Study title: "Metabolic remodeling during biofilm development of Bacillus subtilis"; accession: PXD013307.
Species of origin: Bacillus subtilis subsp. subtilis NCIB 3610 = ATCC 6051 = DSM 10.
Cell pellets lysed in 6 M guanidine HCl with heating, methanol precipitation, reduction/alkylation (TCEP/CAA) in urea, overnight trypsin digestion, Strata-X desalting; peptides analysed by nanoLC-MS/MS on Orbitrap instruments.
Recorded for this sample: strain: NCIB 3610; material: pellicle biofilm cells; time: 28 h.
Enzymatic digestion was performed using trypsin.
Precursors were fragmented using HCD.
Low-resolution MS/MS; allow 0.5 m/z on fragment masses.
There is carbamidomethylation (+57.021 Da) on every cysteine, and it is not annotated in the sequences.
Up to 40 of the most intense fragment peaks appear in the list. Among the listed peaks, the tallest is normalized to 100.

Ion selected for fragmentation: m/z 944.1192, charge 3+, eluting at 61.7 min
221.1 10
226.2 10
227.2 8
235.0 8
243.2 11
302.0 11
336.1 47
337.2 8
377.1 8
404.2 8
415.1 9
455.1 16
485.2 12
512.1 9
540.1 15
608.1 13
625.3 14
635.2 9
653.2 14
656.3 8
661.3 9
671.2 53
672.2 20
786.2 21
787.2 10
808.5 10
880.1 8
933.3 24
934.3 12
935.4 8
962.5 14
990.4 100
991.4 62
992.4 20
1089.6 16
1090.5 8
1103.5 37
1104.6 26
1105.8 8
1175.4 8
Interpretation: YGDFGIGTFNKLDGELIGFDGEFYR
Certainty: 90%
Calculated monoisotopic mass: 2829.3286 Da | Mass error: +2.5 ppm | Cleavages seen: 11 of 24 | Taxon: Bacillus subtilis | Neutral mass: 2829.336 Da | Residues the ladder does not order: Y1-G2, F4-G5, G7-N10, K11-L16, G21-E22, F23-R25
Explained peaks: 221.1 is b2; 243.2 is y3++; 336.1 is b3; 455.1 is a4; 485.2 is y3; 512.1 is a5; 540.1 is b5; 625.3 is a6 or y16+++; 635.2 is b6-H2O; 653.2 is b6; 671.2 is y5; 672.2 is y5 M+1; 786.2 is y6; 787.2 is y6 M+1; 880.1 is y15++; 933.3 is y7; 934.3 is y7 M+1; 990.4 is y8; 991.4 is y8 M+1; 1089.6 is y19++; 1103.5 is y9; 1104.6 is y9 M+1